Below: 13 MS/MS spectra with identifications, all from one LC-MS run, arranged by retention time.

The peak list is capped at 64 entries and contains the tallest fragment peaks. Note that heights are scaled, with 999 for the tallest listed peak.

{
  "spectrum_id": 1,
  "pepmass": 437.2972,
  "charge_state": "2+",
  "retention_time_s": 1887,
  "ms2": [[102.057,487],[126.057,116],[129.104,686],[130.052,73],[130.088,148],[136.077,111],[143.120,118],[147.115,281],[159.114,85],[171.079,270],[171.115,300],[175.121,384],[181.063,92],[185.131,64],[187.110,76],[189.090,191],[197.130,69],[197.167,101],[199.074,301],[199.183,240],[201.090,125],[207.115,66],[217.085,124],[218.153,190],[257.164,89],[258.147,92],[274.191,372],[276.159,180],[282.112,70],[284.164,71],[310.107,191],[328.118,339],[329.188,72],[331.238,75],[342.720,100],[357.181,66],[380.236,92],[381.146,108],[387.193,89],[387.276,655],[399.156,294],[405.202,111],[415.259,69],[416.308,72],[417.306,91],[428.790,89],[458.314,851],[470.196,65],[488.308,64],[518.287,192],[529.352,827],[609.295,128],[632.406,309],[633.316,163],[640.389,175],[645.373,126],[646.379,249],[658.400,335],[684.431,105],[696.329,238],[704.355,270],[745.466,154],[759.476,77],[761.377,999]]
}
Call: KISTIIAK 90%
PTMs: none
Precursor error: +11.8 ppm
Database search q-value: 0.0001
Annotated peaks: 129.104 = y1-H2O; 130.088 = y1-NH3; 147.115 = y1; 218.153 = y2; 331.238 = y3; 632.406 = y6

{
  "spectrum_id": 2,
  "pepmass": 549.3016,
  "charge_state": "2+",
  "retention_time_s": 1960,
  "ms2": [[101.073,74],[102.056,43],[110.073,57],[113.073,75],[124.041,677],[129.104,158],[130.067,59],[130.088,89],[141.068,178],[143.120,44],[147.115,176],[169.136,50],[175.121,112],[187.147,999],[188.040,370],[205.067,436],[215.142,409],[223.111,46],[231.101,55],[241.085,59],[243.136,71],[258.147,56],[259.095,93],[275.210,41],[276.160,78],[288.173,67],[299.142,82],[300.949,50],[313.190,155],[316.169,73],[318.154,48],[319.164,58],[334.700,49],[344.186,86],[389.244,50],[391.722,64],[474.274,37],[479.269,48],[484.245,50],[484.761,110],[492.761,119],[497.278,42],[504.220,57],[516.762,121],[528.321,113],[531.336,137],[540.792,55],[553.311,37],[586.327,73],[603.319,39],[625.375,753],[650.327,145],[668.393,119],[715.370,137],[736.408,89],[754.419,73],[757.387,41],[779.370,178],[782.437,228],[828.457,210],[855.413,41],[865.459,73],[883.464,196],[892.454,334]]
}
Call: TLEEPPANVK 99%
PTMs: none
Precursor error: +11.1 ppm
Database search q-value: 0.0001
Annotated peaks: 102.056 = imm. E; 129.104 = y1-H2O; 130.088 = y1-NH3; 147.115 = y1; 187.147 = a2; 215.142 = b2; 313.190 = y6++; 344.186 = b3; 479.269 = internal PPANV; 528.321 = y5; 540.792 = prec-NH3++; 625.375 = y6; 736.408 = y7-H2O; 754.419 = y7; 865.459 = y8-H2O; 883.464 = y8
Probable second peptide in the scan: GM(ox)LENM(ox)LEK (2+, m/z 548.76): 205.067 = b2; 276.160 = y2; 318.154 = b3; 389.244 = y3; 650.327 = y5; 779.370 = y6; 892.454 = y7

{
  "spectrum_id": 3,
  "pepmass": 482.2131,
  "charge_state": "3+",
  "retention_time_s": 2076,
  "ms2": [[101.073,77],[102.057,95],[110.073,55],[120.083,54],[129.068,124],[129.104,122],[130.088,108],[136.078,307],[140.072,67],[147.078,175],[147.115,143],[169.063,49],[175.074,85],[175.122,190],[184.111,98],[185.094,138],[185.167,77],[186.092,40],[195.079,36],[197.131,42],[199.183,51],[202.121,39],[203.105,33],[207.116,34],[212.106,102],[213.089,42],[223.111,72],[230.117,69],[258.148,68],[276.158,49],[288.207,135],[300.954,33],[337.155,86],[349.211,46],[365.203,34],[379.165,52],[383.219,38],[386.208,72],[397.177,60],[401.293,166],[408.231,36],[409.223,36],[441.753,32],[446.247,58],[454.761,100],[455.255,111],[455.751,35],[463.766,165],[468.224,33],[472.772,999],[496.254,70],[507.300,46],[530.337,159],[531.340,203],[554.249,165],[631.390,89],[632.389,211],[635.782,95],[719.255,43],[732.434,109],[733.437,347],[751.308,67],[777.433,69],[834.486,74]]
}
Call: SSYGDDHMYIEK 90%
PTMs: none
Precursor error: +13.7 ppm
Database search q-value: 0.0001
Annotated peaks: 102.057 = imm. E; 110.073 = imm. H; 129.104 = y1-H2O; 130.088 = y1-NH3; 136.078 = imm. Y; 147.078 = a2; 147.115 = y1; 175.074 = b2; 258.148 = y2-H2O; 276.158 = y2; 468.224 = y7++; 554.249 = y9++; 635.782 = y10++
Probable second peptide in the scan: QTTTEILR (2+, m/z 481.28): 175.122 = y1; 230.117 = b2; 288.207 = y2; 401.293 = y3; 530.337 = y4; 631.390 = y5; 732.434 = y6

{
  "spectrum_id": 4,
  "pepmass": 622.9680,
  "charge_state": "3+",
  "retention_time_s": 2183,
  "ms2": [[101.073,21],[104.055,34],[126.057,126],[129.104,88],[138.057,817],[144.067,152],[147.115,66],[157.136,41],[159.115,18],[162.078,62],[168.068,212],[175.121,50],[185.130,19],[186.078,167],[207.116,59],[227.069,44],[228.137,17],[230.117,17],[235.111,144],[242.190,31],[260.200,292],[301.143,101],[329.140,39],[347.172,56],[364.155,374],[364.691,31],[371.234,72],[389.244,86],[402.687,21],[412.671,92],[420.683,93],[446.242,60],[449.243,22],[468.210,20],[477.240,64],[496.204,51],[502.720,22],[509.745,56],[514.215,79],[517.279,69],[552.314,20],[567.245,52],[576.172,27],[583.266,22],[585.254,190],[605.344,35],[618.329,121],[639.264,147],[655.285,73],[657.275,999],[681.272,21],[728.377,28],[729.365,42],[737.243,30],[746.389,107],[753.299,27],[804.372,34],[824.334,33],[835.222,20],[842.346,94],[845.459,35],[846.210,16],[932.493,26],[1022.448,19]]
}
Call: ALKDNDM(ox)MSVQTAVGDR 85%
PTMs: oxidation on M7
Precursor error: +11.2 ppm
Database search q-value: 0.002
Species: Leuconostoc gasicomitatum
Annotated peaks: 101.073 = imm. Q; 104.055 = imm. M; 157.136 = a2; 175.121 = y1; 185.130 = b2; 347.172 = y3; 364.691 = y7-H2O++; 402.687 = b7++; 446.242 = y4; 468.210 = b8++; 502.720 = b9-H2O++; 517.279 = y5; 618.329 = y6; 728.377 = y7-H2O; 729.365 = y7-NH3; 746.389 = y7; 804.372 = b7; 845.459 = y8; 932.493 = y9; 1022.448 = b9

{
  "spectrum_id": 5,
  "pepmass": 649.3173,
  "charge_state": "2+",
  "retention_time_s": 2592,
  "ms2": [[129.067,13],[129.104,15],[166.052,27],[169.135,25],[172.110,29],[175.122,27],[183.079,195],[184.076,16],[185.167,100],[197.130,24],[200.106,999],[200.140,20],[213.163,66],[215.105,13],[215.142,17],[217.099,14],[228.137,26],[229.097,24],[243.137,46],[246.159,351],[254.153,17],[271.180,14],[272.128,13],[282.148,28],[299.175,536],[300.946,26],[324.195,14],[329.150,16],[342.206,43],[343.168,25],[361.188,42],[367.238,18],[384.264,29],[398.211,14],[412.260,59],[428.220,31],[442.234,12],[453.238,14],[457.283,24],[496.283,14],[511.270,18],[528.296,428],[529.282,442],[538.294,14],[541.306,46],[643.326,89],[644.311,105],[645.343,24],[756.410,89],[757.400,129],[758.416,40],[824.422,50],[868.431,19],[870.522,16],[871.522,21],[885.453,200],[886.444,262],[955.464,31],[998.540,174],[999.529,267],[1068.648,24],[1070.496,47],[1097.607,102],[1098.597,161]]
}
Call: AGVDMSQADYLK 90%
PTMs: none
Precursor error: +13.9 ppm
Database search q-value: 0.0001
Annotated peaks: 129.067 = b2; 129.104 = y1-H2O; 200.140 = a3; 228.137 = b3; 343.168 = b4; 538.294 = y4; 824.422 = y7; 955.464 = y8; 1070.496 = y9
Probable second peptide in the scan: AQVIEIDPANAR (2+, m/z 648.86): 175.122 = y1; 200.106 = b2; 246.159 = y2; 299.175 = b3; 412.260 = b4; 528.296 = y5; 541.306 = b5; 643.326 = y6; 756.410 = y7; 885.453 = y8; 998.540 = y9; 1097.607 = y10

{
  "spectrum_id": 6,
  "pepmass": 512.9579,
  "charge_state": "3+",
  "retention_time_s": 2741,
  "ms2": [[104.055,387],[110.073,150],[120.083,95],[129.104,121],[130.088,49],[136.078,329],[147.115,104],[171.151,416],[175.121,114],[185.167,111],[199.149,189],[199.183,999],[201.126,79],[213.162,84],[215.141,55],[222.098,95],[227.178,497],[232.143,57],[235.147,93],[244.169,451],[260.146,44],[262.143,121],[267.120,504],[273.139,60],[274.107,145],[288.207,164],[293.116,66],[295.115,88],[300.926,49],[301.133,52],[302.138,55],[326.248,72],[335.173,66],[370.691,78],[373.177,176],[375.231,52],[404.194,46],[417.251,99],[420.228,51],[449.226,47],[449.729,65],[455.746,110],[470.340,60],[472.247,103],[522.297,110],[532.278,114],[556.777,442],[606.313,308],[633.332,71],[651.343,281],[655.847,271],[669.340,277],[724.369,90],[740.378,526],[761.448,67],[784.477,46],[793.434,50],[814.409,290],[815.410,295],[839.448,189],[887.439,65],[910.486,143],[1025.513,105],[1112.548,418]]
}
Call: IIVVSDAVAHDELR 99%
PTMs: none
Precursor error: +13.7 ppm
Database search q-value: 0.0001
Annotated peaks: 110.073 = imm. H; 175.121 = y1; 185.167 = internal IV-CO; 199.183 = a2; 213.162 = internal IV; 227.178 = b2; 274.107 = internal SDA; 288.207 = y2; 302.138 = internal VSD; 326.248 = b3; 335.173 = y5++; 370.691 = y6++; 373.177 = internal VSDA; 417.251 = y3; 420.228 = y7++; 455.746 = y8++; 532.278 = y4; 556.777 = y10++; 606.313 = y11++; 655.847 = y12++; 669.340 = y5; 740.378 = y6; 839.448 = y7; 910.486 = y8; 1025.513 = y9; 1112.548 = y10

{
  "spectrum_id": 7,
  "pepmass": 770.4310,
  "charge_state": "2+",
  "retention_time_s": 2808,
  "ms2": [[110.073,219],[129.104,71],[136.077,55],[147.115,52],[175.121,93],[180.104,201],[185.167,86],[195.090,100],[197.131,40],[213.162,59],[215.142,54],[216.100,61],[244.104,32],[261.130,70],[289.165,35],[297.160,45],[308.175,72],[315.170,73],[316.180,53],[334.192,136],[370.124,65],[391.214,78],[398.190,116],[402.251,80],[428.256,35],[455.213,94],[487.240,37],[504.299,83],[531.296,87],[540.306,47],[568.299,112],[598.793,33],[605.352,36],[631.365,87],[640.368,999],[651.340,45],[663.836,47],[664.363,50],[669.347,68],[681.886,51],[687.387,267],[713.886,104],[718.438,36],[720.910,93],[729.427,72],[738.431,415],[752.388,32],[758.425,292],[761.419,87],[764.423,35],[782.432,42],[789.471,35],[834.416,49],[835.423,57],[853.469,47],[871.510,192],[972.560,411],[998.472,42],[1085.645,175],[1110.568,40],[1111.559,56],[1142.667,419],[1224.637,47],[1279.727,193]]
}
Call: LM(ox)HGLTLAGVELNR 99%
PTMs: oxidation on M2
Precursor error: +15.3 ppm
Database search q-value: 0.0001
Species: Leuconostoc gelidum
Annotated peaks: 110.073 = imm. H; 175.121 = y1; 195.090 = internal HG; 197.131 = b2-CH4SO; 215.142 = internal LT; 261.130 = b2; 289.165 = y2; 308.175 = internal HGL; 334.192 = b3-CH4SO; 391.214 = b4-CH4SO; 398.190 = b3; 402.251 = y3; 455.213 = b4; 504.299 = b5-CH4SO; 531.296 = y4; 540.306 = a5; 568.299 = b5; 605.352 = b6-CH4SO; 631.365 = y12-H2O++; 640.368 = y12++; 651.340 = b6-H2O; 669.347 = b6; 681.886 = y13-CH4SO++; 687.387 = y6; 713.886 = y13++; 718.438 = b7-CH4SO; 738.431 = prec-CH4SO++; 758.425 = y7; 761.419 = prec-H2O++; 764.423 = b7-H2O; 782.432 = b7; 789.471 = b8-CH4SO; 853.469 = b8; 871.510 = y8; 972.560 = y9; 1085.645 = y10; 1142.667 = y11; 1279.727 = y12

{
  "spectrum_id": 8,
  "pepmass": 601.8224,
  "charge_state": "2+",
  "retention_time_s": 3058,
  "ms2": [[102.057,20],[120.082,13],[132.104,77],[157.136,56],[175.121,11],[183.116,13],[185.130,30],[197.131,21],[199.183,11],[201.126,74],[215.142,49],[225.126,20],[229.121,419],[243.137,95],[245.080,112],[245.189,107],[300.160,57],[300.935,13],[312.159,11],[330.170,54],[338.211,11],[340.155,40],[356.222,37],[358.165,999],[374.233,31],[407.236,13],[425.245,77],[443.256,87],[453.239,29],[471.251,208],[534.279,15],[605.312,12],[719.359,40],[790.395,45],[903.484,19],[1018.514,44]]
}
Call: ALDLANAMEVR 90%
PTMs: none
Precursor error: +14.7 ppm
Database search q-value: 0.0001
Annotated peaks: 102.057 = imm. E; 157.136 = a2; 175.121 = y1; 185.130 = b2; 300.160 = b3; 534.279 = y4; 605.312 = y5; 719.359 = y6; 790.395 = y7; 903.484 = y8; 1018.514 = y9

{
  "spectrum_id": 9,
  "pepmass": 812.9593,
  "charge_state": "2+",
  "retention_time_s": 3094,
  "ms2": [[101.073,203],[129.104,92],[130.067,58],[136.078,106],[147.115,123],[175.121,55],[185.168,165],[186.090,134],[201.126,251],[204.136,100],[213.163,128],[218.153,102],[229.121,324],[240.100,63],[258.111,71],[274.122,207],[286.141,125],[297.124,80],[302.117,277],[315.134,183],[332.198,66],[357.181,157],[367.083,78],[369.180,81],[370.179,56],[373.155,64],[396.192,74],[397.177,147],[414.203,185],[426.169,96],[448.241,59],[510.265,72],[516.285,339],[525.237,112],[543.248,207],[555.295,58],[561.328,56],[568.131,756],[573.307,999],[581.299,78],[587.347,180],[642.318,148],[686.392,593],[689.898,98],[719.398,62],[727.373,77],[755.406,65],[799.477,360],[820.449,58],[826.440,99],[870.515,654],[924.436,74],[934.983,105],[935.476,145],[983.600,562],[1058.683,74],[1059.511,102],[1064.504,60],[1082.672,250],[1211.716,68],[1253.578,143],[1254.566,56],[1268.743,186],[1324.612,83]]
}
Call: VEQGEVIAILGPSGAGK 99%
PTMs: none
Precursor error: +12.8 ppm
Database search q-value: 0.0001
Species: Leuconostoc gasicomitatum
Annotated peaks: 101.073 = imm. Q; 129.104 = y1-H2O; 147.115 = y1; 185.168 = internal VI-CO; 186.090 = internal QG; 201.126 = a2; 204.136 = y2; 213.163 = internal VI; 229.121 = b2; 240.100 = internal EQ-H2O; 258.111 = internal EQ; 286.141 = internal GEV; 297.124 = internal EQG-H2O; 315.134 = internal EQG; 332.198 = y4; 357.181 = b3; 370.179 = internal PSGAG; 396.192 = b4-H2O; 397.177 = b4-NH3; 414.203 = b4; 516.285 = y6; 525.237 = b5-H2O; 543.248 = b5; 555.295 = y7-H2O; 573.307 = y7; 642.318 = b6; 686.392 = y8; 689.898 = y15-H2O++; 755.406 = b7; 799.477 = y9; 826.440 = b8; 870.515 = y10; 983.600 = y11; 1082.672 = y12; 1211.716 = y13; 1268.743 = y14

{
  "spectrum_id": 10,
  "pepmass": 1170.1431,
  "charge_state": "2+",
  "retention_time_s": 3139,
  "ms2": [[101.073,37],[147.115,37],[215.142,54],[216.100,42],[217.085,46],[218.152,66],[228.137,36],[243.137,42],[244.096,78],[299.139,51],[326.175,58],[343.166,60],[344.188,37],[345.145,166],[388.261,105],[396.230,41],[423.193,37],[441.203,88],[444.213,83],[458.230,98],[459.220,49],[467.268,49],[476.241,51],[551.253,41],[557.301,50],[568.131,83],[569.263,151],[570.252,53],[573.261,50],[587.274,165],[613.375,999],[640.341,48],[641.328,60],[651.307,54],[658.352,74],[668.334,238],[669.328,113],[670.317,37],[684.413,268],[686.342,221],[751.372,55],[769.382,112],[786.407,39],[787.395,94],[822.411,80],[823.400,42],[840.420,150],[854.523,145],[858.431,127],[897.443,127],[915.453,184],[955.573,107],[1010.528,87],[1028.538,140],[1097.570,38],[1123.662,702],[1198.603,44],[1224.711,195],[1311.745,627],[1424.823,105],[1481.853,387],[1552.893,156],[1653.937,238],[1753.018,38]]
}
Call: ELTDQVTAGISTPATGLAPQGLAK 99%
PTMs: none
Precursor error: +14.4 ppm
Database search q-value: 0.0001
Annotated peaks: 101.073 = imm. Q; 147.115 = y1; 215.142 = a2; 216.100 = internal DQ-CO; 217.085 = internal TD; 218.152 = y2; 228.137 = internal QV; 243.137 = b2; 244.096 = internal DQ; 326.175 = b3-H2O; 343.166 = internal DQV; 344.188 = b3; 345.145 = internal TDQ; 388.261 = y4; 396.230 = internal PQGL; 441.203 = b4-H2O; 444.213 = internal TDQV; 458.230 = internal LTDQ; 459.220 = b4; 467.268 = internal PQGLA; 569.263 = b5-H2O; 570.252 = b5-NH3; 587.274 = b5; 613.375 = y6; 658.352 = a6; 668.334 = b6-H2O; 684.413 = y7; 686.342 = b6; 769.382 = b7-H2O; 787.395 = b7; 840.420 = b8-H2O; 854.523 = y9; 858.431 = b8; 897.443 = b9-H2O; 915.453 = b9; 955.573 = y10; 1010.528 = b10-H2O; 1028.538 = b10; 1097.570 = b11-H2O; 1123.662 = y12; 1198.603 = b12-H2O; 1224.711 = y13; 1311.745 = y14; 1424.823 = y15; 1481.853 = y16; 1552.893 = y17; 1653.937 = y18; 1753.018 = y19

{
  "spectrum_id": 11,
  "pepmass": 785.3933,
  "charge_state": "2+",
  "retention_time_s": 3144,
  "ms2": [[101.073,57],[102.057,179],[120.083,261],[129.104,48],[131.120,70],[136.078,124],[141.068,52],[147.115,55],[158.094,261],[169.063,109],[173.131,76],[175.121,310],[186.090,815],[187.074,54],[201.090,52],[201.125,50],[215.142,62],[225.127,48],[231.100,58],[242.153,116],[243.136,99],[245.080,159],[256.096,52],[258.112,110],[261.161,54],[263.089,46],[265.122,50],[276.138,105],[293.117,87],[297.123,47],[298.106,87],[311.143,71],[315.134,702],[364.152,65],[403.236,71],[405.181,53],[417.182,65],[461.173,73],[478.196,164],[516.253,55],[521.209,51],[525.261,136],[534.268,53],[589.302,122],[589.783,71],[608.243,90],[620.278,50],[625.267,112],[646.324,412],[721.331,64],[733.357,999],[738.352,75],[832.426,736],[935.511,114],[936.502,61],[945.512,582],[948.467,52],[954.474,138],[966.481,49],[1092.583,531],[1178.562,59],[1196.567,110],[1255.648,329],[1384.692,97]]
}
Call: NAEYFLVSGGELDR 99%
PTMs: none
Precursor error: +15.9 ppm
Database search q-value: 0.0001
Annotated peaks: 102.057 = imm. E; 120.083 = imm. F; 136.078 = imm. Y; 158.094 = a2; 169.063 = b2-NH3; 175.121 = y1; 186.090 = b2; 187.074 = internal GE; 201.090 = internal AE; 215.142 = internal EL-CO; 225.127 = internal EL-H2O; 243.136 = internal EL; 261.161 = internal FL; 265.122 = internal EY-CO; 293.117 = internal EY; 297.123 = b3-H2O; 298.106 = b3-NH3; 311.143 = internal YF; 315.134 = b3; 364.152 = internal AEY; 403.236 = y3; 461.173 = b4-NH3; 478.196 = b4; 589.302 = y5; 608.243 = b5-NH3; 625.267 = b5; 646.324 = y6; 721.331 = b6-NH3; 733.357 = y7; 738.352 = b6; 832.426 = y8; 945.512 = y9; 1092.583 = y10; 1255.648 = y11; 1384.692 = y12

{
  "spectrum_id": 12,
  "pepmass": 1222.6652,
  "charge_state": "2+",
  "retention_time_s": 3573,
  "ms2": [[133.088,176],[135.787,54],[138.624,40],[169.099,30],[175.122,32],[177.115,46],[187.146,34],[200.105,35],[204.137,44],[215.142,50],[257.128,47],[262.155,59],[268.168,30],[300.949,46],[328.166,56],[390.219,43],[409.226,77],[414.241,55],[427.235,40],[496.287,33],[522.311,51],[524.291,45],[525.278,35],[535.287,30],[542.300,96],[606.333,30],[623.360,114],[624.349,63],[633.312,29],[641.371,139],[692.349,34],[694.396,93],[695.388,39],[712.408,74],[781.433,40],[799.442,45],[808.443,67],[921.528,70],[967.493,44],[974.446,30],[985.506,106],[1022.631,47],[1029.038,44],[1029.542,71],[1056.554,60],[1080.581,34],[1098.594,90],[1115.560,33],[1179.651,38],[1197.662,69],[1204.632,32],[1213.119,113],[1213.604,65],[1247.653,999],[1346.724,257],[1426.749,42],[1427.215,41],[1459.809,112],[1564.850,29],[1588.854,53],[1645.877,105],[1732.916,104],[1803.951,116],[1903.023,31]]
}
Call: TLAQQVASGEIVPNDINATLFSR 99%
PTMs: none
Precursor error: +18.5 ppm
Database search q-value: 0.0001
Annotated peaks: 175.122 = y1; 187.146 = a2; 200.105 = internal AQ; 215.142 = b2; 257.128 = internal QQ; 262.155 = y2; 268.168 = b3-H2O; 328.166 = internal AQQ; 409.226 = y3; 414.241 = b4; 427.235 = internal AQQV; 522.311 = y4; 524.291 = b5-H2O; 525.278 = b5-NH3; 542.300 = b5; 606.333 = y5-NH3; 623.360 = y5; 624.349 = b6-NH3; 641.371 = b6; 694.396 = y6; 695.388 = b7-NH3; 712.408 = b7; 781.433 = b8-H2O; 799.442 = b8; 808.443 = y7; 921.528 = y8; 967.493 = b10-H2O; 985.506 = b10; 1080.581 = b11-H2O; 1098.594 = b11; 1179.651 = b12-H2O; 1197.662 = b12; 1247.653 = y11; 1346.724 = y12; 1459.809 = y13; 1588.854 = y14; 1645.877 = y15; 1732.916 = y16; 1803.951 = y17; 1903.023 = y18

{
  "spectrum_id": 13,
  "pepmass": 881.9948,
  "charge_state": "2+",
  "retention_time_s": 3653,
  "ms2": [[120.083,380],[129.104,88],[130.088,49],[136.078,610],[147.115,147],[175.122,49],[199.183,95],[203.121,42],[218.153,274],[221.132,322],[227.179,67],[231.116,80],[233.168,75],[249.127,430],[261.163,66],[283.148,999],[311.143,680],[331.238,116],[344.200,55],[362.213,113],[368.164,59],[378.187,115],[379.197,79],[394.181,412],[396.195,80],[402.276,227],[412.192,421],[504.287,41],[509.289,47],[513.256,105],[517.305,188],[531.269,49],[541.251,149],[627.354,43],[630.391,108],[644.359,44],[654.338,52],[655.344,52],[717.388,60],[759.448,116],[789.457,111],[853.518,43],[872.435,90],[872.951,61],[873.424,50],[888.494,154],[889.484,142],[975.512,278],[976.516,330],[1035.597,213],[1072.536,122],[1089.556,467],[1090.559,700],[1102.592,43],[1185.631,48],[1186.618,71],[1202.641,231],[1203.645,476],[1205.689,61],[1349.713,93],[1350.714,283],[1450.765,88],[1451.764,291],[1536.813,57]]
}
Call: ILSEDGIFVSVVTIDR 90%
PTMs: none
Precursor error: +13.5 ppm
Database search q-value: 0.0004
Annotated peaks: 120.083 = imm. F; 175.122 = y1; 199.183 = a2; 227.179 = b2; 504.287 = y4; 789.457 = y7; 1035.597 = y9; 1536.813 = y14

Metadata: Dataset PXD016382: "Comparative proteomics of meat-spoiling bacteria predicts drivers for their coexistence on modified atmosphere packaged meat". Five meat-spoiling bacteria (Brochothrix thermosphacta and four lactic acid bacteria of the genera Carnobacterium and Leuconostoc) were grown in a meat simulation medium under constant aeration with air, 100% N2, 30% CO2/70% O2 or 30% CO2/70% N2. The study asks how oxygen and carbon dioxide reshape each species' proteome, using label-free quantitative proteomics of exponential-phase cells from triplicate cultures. Sample conditions: material: bacterial cells; medium: meat simulation medium; time: exponential growth phase. The peptides result from digestion with trypsin. Spectra were acquired by HCD fragmentation; the instrument was Q Exactive HF-X.